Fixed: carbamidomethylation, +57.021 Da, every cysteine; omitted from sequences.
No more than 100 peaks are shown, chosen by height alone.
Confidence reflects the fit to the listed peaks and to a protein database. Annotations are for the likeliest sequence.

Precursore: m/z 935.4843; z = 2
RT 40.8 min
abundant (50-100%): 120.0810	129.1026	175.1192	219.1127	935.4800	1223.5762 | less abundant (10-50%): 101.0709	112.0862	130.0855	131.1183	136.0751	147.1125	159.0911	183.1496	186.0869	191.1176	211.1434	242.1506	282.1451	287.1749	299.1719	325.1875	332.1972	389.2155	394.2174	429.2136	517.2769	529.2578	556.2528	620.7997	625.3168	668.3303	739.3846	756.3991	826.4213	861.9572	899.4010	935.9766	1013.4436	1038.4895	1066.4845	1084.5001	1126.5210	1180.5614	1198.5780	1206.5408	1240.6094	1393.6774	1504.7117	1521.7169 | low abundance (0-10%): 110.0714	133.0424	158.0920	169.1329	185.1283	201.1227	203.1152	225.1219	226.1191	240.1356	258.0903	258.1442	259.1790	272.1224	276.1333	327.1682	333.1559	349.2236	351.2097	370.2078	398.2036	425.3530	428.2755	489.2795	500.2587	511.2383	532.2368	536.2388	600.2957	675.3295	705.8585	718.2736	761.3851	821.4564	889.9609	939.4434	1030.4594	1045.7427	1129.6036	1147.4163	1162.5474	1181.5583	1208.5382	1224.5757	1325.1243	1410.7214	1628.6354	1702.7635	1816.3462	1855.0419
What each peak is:
immonium Q	101.0709
immonium R-17	112.0862
immonium F	120.0810
immonium C(cam)	133.0424
y1-17	158.0920
y1	175.1192
a2	191.1176
b2	219.1127
int LQG	299.1719
int PLN	325.1875
b3	332.1972
int ALQG	370.2078
y3	428.2755
a5	489.2795
b5-17	500.2587
b5	517.2769
int PLNCA	556.2528
y10(2+)	620.7997
y5-17	668.3303
y12(2+)	705.8585
y6	756.3991
y13-17(2+)	761.3851
y14(2+)	826.4213
y15(2+)	861.9572
y7-17	899.4010
p(2+)	935.4800
p(2+) 13C	935.9766
y8-17	1013.4436
y8	1030.4594
y9-17	1126.5210
y10-17	1223.5762
y10-17 13C	1224.5757
y10	1240.6094
y12-17	1393.6774
y12	1410.7214
b14-18	1521.7169
Assignment: FALQGLPLNCAPCPRR (99%)
Modifications: only the fixed ones; Error: +2.1 ppm; Share of listed intensity explained: 52%; Cleavages seen: 10 of 15; Neutral mass: 1868.954 Da; Order not fixed by the main ion series: P7-L8, N9-C10, A11-C13, P14-R15

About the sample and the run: The spectra were recorded with HCD fragmentation. These are synthetic peptides, not a digest.